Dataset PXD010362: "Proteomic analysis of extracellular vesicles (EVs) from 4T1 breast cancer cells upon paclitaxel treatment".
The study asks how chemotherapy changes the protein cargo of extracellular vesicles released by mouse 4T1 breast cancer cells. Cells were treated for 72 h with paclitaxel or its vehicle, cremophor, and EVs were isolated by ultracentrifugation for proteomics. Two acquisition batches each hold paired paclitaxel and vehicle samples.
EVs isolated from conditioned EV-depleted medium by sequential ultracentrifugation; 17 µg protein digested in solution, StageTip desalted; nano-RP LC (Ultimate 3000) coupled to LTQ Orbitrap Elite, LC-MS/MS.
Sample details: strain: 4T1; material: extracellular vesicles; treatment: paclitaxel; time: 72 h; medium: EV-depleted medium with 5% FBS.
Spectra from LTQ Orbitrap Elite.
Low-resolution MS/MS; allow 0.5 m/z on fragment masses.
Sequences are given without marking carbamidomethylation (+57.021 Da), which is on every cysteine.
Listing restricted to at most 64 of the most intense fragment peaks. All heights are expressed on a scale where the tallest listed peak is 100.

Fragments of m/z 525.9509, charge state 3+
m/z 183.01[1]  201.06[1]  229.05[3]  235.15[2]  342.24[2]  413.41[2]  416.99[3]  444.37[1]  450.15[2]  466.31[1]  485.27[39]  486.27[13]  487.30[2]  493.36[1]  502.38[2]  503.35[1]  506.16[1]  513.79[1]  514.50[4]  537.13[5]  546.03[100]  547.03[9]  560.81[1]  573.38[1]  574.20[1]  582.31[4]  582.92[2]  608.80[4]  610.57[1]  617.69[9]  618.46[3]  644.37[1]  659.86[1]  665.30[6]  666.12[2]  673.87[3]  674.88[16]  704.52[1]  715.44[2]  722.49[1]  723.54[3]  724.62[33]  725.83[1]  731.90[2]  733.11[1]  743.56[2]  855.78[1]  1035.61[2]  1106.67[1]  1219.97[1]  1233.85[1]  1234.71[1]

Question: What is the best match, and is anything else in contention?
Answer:
* [Acetyl]-SPQELFKASGLTQK, 0.95

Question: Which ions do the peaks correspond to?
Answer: 416.99 y8(2+), 546.03 y5, 674.88 y12(2+)

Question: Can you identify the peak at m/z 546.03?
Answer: Peak at m/z 546.03, assigned y5: the last 5 residues (GLTQK), charge 1+.

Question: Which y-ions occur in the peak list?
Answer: y5, y8 and y12.

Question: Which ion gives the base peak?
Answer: The peak at m/z 546.03 is assigned to y5, which represents the last 5 residues (GLTQK), charge 1+.